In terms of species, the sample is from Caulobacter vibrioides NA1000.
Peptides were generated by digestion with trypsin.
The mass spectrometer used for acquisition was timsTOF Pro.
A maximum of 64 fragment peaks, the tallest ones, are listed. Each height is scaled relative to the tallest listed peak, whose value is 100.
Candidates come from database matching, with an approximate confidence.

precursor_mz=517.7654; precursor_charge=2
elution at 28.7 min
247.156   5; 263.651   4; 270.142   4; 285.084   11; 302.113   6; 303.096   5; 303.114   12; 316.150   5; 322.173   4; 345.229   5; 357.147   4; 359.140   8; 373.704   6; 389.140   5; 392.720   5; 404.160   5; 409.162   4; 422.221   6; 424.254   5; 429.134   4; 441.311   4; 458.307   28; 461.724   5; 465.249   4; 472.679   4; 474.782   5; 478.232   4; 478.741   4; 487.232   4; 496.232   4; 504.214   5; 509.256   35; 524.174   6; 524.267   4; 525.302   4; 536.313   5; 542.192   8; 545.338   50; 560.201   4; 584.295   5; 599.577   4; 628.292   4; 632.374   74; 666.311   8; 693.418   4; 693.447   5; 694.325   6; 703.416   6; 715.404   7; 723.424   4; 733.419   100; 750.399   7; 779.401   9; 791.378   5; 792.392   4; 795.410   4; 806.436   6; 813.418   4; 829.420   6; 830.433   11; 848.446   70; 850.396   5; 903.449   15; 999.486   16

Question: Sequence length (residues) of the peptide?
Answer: The peptide has 9 residues.

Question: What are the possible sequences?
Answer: WDTSSLVAR - 99%

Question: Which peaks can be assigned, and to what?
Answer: 458.307 [y(4)]; 545.338 [y(5)]; 632.374 [y(6)]; 733.419 [y(7)]; 848.446 [y(8)]; 302.113 [b(2)]; 715.404 [y(7)-H2O]; 830.433 [y(8)-H2O]; 509.256 [p-NH3++]

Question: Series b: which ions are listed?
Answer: b2.

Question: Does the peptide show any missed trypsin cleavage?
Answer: Zero missed sites.